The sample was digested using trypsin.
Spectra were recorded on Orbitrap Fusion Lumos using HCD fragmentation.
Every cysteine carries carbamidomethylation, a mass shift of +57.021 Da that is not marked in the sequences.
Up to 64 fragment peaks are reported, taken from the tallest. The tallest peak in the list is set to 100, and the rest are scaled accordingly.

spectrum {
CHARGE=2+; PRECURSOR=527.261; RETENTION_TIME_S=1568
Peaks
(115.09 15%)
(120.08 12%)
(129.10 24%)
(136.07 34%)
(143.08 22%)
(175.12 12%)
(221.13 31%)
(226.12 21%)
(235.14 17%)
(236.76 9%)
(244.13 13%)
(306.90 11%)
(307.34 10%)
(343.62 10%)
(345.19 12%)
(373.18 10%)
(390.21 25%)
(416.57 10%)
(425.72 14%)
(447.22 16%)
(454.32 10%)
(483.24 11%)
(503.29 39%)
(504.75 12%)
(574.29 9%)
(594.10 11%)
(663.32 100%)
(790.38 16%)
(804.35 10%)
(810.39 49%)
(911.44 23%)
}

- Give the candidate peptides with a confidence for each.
  1) AATFCLSQR: 99%

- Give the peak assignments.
  a(2) at 115.09, immonium F at 120.08, b(2) at 143.08, y(1) at 175.12, b(3)-18 at 226.12, b(3) at 244.13, b(4)-18 at 373.18, y(3) at 390.21, y(7)-18^2+ at 447.22, y(4) at 503.29, y(5) at 663.32, y(6) at 810.39, y(7) at 911.44

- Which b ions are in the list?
  b2 and b3.

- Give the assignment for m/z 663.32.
  m/z 663.32 represents y(5), namely the last 5 residues (CLSQR), charge 1+.